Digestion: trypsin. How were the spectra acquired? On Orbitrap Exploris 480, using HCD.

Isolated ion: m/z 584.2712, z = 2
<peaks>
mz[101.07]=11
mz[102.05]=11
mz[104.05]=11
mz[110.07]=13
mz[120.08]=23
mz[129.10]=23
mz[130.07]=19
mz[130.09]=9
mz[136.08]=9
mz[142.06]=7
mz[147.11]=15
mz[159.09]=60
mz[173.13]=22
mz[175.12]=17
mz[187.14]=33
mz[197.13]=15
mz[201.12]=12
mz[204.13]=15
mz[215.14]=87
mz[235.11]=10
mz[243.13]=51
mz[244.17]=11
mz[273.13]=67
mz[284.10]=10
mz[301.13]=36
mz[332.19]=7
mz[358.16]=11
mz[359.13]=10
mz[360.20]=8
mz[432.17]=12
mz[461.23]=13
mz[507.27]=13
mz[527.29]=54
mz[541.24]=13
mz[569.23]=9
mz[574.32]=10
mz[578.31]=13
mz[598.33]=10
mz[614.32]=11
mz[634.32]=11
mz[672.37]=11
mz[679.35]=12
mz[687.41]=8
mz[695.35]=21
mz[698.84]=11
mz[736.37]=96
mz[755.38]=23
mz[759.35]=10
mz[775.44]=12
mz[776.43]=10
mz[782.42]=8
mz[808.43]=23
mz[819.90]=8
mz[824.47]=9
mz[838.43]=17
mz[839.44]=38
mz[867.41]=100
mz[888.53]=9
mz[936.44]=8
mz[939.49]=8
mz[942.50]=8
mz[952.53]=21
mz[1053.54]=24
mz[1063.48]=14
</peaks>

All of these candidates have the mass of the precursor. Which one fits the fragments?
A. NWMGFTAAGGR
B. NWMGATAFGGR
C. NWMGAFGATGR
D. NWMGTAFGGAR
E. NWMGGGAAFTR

D.

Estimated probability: 99%
Fragment matches:
m/z 175.12: y1 +R
m/z 360.20: y4 +GGA
m/z 507.27: y5 +F
m/z 578.31: y6 +A
m/z 679.35: y7 +T
m/z 736.37: y8 +G
m/z 867.41: y9 +M
m/z 301.13: b2 +NW
m/z 432.17: b3 +M
m/z 284.10: b2-NH3
m/z 273.13: a2
m/z 104.05: M immonium
m/z 120.08: F immonium
m/z 159.09: W immonium
Looks chimeric with: IELEDVNDHLIEQGK/3 at m/z 584.63, with y1 147.11, y2 204.13, b2 243.13, y3 332.19, y4 461.23, y5 574.32, y6 687.41, y8 939.49